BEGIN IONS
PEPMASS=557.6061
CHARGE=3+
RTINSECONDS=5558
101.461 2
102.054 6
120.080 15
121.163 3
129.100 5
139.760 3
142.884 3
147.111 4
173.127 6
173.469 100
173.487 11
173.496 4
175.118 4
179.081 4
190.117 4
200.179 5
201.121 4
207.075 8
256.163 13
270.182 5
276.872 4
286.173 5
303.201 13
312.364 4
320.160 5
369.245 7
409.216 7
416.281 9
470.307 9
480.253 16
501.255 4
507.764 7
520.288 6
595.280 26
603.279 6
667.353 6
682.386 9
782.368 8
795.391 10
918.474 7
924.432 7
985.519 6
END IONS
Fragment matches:
175.118 → y1 +R
409.216 → y3 +SF
480.253 → y4 +A
595.280 → y5 +D
795.391 → y7 +SL
924.432 → y8 +E
102.054 → Imm-E
120.080 → Imm-F
Proposed sequence: GSENFIVESLDASFR (high)
Modifications: none
Elemental formula: C73H111N19O26
Theoretical neutral mass: 1669.7948 Da
Precursor mass error: +1.0 ppm
Intensity explained: 23%
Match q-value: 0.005
Source protein: Translocon-associated protein subunit alpha (H4Q32_019833, A0ABQ8LDD3)
Order taken from the database: G1-V7, S9-L10, S13-F14

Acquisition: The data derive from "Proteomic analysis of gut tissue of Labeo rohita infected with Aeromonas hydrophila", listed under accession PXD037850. Species of origin: Labeo rohita. Digested with trypsin. Recorded with HCD fragmentation (instrument: Orbitrap Fusion).